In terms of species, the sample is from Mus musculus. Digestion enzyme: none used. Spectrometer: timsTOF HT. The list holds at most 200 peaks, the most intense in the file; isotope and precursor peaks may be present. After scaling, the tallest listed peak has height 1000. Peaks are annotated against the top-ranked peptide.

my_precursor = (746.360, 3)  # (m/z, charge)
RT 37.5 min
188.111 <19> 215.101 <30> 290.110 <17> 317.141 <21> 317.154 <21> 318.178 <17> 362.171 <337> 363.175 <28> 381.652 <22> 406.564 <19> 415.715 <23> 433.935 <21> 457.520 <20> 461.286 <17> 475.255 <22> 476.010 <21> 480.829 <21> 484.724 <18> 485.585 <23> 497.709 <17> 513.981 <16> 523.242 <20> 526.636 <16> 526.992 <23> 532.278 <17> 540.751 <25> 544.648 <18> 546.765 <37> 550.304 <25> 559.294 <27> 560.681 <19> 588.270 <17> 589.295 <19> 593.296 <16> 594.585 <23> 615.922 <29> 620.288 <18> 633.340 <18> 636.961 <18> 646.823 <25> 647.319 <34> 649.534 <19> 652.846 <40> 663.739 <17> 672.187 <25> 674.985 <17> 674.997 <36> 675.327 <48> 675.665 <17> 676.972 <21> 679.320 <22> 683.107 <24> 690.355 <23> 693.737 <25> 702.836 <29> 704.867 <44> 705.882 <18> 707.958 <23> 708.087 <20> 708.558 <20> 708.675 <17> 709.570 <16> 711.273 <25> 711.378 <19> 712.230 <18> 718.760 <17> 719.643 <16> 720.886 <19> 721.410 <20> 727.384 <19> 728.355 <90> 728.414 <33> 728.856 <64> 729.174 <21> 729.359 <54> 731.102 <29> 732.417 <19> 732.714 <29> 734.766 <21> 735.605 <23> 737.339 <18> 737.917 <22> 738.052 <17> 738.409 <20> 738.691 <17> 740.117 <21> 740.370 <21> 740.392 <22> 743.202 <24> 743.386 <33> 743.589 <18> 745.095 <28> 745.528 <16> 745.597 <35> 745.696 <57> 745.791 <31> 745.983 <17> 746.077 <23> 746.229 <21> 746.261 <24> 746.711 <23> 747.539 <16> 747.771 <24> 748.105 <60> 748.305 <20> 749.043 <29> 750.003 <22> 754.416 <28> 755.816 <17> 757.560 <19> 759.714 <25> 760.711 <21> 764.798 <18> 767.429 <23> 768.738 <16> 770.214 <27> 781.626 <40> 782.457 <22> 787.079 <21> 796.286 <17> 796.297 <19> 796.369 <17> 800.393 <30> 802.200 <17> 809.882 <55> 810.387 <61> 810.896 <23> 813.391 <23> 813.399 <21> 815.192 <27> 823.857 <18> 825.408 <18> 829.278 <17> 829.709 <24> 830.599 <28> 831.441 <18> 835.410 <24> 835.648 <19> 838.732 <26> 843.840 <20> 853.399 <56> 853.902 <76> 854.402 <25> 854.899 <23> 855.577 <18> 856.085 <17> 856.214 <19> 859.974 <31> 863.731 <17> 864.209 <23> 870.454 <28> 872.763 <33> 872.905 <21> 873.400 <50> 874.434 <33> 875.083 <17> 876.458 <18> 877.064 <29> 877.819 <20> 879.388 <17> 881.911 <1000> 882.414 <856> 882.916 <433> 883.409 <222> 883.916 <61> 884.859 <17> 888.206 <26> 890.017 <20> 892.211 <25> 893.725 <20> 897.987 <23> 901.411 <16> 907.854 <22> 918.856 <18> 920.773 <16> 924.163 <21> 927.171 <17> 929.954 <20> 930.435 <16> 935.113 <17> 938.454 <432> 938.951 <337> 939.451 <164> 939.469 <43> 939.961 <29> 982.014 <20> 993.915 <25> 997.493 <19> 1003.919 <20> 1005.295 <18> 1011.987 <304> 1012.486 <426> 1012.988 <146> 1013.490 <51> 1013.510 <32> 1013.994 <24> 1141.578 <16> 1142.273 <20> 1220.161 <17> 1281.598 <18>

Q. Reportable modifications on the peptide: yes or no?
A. None.

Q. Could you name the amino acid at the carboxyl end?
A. G, glycine.

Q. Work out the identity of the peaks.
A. 559.294: y5, 415.715: y7++, 546.765: y9++, 646.823: y11++, 728.355: y12++, 809.882: y13++, 853.399: y14++, 881.911: y15++, 938.454: y16++, 1011.987: y17++, 674.997: y17+++, 215.101: b2, 362.171: b3, 475.255: b4, 532.278: b5, 813.399: y7-NH3, 872.905: y15-H2O++, 873.400: y15-NH3++, 363.175: b3 13C, 647.319: y11++ 13C, 675.327: y17+++ 13C, 675.665: y17+++ 13C2, 728.856: y12++ 13C, 729.359: y12++ 13C2, 810.387: y13++ 13C, 810.896: y13++ 13C2, 853.902: y14++ 13C, 854.402: y14++ 13C2, 854.899: y14++ 13C3, 882.414: y15++ 13C, 882.916: y15++ 13C2, 938.951: y16++ 13C, 939.451: y16++ 13C2, 1012.486: y17++ 13C, 1012.988: y17++ 13C2, 1013.490: y17++ 13C3

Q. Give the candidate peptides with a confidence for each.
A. DVFIGSYYTVFDRDNNRVG (99%)